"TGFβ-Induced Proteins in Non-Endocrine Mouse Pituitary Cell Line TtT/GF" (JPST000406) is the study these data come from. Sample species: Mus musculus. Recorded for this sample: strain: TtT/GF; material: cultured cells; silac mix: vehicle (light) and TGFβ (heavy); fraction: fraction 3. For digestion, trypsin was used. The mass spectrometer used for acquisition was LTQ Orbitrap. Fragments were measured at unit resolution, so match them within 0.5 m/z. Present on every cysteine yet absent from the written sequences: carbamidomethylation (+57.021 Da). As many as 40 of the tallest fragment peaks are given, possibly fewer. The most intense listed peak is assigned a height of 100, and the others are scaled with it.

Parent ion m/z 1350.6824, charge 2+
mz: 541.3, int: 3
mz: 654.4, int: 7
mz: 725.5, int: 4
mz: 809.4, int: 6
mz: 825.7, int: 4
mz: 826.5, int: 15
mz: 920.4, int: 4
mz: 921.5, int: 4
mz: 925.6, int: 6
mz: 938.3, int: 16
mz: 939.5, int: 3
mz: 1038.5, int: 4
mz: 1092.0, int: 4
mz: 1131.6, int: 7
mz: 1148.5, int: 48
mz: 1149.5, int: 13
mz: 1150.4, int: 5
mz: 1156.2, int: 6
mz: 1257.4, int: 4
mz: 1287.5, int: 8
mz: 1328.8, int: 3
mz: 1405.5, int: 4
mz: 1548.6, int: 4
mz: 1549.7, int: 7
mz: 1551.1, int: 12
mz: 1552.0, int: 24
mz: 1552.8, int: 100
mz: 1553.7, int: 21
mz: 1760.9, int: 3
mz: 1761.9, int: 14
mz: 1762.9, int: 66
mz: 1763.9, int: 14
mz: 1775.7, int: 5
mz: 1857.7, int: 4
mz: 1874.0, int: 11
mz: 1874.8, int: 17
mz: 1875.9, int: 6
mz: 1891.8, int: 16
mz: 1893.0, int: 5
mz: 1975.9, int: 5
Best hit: YLLQYQEPIPCEQLVTALCDIK[Label:13C(6)]
Match confidence: very high, 99%
Modified residues: a heavy SILAC label on K22
Formula: C115[13C]6H192N28O37S2
Theoretical neutral mass: 2699.3646 Da
Share of listed intensity explained: 80%
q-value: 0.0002
Precursor neutral mass: 2699.350 Da
Fragment matches:
mz: 541.3, int: 3 (y4)
mz: 654.4, int: 7 (y5)
mz: 725.5, int: 4 (y6)
mz: 809.4, int: 6 (?)
mz: 825.7, int: 4 (?)
mz: 826.5, int: 15 (y7)
mz: 920.4, int: 4 (b7-H2O)
mz: 921.5, int: 4 (?)
mz: 925.6, int: 6 (y8)
mz: 938.3, int: 16 (b7)
mz: 939.5, int: 3 (b7 isotope)
mz: 1038.5, int: 4 (y9)
mz: 1092.0, int: 4 (y18(2+))
mz: 1131.6, int: 7 (b9-NH3)
mz: 1148.5, int: 48 (b9)
mz: 1149.5, int: 13 (b9 isotope)
mz: 1150.4, int: 5 (?)
mz: 1156.2, int: 6 (y19(2+))
mz: 1257.4, int: 4 (?)
mz: 1287.5, int: 8 (?)
mz: 1328.8, int: 3 (?)
mz: 1405.5, int: 4 (b11)
mz: 1548.6, int: 4 (?)
mz: 1549.7, int: 7 (?)
mz: 1551.1, int: 12 (?)
mz: 1552.0, int: 24 (?)
mz: 1552.8, int: 100 (y13)
mz: 1553.7, int: 21 (y13 isotope)
mz: 1760.9, int: 3 (?)
mz: 1761.9, int: 14 (?)
mz: 1762.9, int: 66 (y15)
mz: 1763.9, int: 14 (y15 isotope)
mz: 1775.7, int: 5 (b14)
mz: 1857.7, int: 4 (b15-NH3)
mz: 1874.0, int: 11 (y16-H2O)
mz: 1874.8, int: 17 (b15)
mz: 1875.9, int: 6 (b15 isotope)
mz: 1891.8, int: 16 (y16)
mz: 1893.0, int: 5 (?)
mz: 1975.9, int: 5 (b16)